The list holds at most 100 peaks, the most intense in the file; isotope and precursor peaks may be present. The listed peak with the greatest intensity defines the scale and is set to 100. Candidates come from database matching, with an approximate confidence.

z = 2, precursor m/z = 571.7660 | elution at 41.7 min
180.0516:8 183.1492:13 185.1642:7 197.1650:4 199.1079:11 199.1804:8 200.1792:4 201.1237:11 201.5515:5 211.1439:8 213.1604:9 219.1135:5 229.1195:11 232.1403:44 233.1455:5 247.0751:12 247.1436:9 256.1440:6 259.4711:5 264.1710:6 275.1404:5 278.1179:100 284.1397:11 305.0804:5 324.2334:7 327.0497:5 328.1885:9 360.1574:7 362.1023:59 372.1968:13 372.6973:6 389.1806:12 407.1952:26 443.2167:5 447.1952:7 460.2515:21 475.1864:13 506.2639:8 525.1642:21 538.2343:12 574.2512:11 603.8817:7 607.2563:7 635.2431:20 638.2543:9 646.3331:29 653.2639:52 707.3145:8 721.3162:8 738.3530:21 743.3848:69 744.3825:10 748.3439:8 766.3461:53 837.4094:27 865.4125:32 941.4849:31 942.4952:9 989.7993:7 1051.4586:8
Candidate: KYDMDLVVC[Carbamidomethyl]
Chance of being right: 98%
Mods: carbamidomethylation on C9; Elemental formula: C49H79N11O16S2; Theoretical neutral mass: 1141.5148 Da; Mass error: +2.3 ppm; Cleavages seen: 5 of 8; Precursor neutral mass: 1141.517 Da; Peptide ends: one end was not made by the enzyme
Assignments:
264.1710 a2
275.1404 b2-NH3
278.1179 y2
328.1885 int. DLV
360.1574 int. MDL
362.1023 int. DMD
389.1806 b3-H2O
407.1952 b3
475.1864 int. DMDL
525.1642 int. YDMD
538.2343 b4
635.2431 b5-H2O
653.2639 b5
738.3530 a6
748.3439 b6-H2O
766.3461 b6
865.4125 b7

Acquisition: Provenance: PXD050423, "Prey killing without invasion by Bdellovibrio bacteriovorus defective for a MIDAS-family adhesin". Conditions of this sample: organism: Escherichia coli prey with Bdellovibrio bacteriovorus predator; strain: B. bacteriovorus HD100 Δbd0875 on E. coli S17-1; material: empty bdelloplasts enriched by Percoll gradient; genotype: predator deletion of bd0875 (MIDAS adhesin). enzyme=trypsin. Instrument and fragmentation method: Q Exactive, HCD.